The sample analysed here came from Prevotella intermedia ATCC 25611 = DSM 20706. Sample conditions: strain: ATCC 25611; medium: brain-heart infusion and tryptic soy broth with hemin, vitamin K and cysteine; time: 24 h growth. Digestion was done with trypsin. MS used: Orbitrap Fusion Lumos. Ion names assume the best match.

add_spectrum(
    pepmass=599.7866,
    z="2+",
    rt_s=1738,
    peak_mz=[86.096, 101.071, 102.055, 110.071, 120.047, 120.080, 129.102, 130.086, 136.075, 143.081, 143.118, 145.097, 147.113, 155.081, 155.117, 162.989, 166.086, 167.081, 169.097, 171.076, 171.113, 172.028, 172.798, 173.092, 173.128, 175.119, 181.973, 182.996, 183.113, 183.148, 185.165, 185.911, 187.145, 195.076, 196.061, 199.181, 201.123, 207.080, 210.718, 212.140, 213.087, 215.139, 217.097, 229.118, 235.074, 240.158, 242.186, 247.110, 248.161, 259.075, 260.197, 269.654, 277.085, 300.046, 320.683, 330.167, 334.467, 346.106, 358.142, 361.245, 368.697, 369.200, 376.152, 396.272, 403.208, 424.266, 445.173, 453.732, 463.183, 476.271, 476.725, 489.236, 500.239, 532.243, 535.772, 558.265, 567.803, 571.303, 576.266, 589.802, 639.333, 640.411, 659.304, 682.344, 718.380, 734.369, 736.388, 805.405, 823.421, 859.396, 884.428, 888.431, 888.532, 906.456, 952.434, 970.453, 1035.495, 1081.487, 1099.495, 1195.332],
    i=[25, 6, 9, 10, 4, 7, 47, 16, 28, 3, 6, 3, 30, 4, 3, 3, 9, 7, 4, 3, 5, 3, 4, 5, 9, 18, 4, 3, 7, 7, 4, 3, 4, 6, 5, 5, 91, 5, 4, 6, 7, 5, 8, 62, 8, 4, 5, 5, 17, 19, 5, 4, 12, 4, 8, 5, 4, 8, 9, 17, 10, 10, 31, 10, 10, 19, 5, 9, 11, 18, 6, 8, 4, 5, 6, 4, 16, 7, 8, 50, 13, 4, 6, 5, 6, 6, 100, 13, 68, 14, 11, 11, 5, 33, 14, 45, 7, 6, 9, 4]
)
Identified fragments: 86.096 immonium L/I | 102.055 immonium E | 129.102 y1-H2O | 130.086 y1-NH3 | 136.075 immonium Y | 147.113 y1 | 187.145 internal-LT-CO | 201.123 a2 | 207.080 internal-M[Oxidation]S-CO | 215.139 internal-LT | 229.118 b2 | 235.074 internal-M[Oxidation]S | 248.161 y2 | 259.075 internal-EM[Oxidation]-H2O | 277.085 internal-EM[Oxidation] | 330.167 internal-DLT | 358.142 b3-H2O | 361.245 y3 | 368.697 y6 2+ | 376.152 b3 | 403.208 y7-H2O 2+ | 445.173 b4-H2O | 463.183 b4 | 476.271 y4 | 476.725 y8-H2O 2+ | 489.236 internal-PYDL | 639.333 y5 | 659.304 b6-CH4SO | 718.380 y6-H2O | 736.388 y6 | 805.405 y7-H2O | 823.421 y7 | 906.456 y8-CH4SO | 952.434 y8-H2O | 970.453 y8 | 1035.495 y9-CH4SO | 1081.487 y9-H2O | 1099.495 y9
Best hit: VEM[Oxidation]SPYDLTK, confident
Molecular formula: C52H83N11O19S
Calculated mass: 1197.5587 Da
Bonds covered: 9 of 9
Protein match: Translation initiation factor IF-1 (infA, A0A0H5B2R5)
Residues whose order the peaks leave open: none